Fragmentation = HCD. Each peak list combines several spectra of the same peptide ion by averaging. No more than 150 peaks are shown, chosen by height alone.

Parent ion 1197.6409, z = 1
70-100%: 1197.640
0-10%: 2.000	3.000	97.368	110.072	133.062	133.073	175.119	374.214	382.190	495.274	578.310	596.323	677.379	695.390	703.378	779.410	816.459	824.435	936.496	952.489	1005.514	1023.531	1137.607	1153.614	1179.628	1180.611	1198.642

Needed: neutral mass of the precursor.
1196.634 Da, obtained as 1 × (m/z − 1.00728).

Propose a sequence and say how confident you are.
MLHLTVEQAR (confidence 99%)

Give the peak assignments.
175.119 [y1], 374.214 [y3], 703.378 [y6], 816.459 [y7], 382.190 [b3], 495.274 [b4], 596.323 [b5], 695.390 [b6], 824.435 [b7], 952.489 [b8], 1023.531 [b9], 936.496 [y8-NH3], 578.310 [b5-H2O], 677.379 [b6-H2O], 1005.514 [b9-H2O], 1179.628 [precursor-H2O], 1180.611 [precursor-NH3], 1197.640 [precursor], 110.072 [Imm-H], 1198.642 [precursor 13C]

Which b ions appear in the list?
b3, b4, b5, b6, b7, b8 and b9.

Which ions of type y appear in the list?
y1, y3, y6 and y7.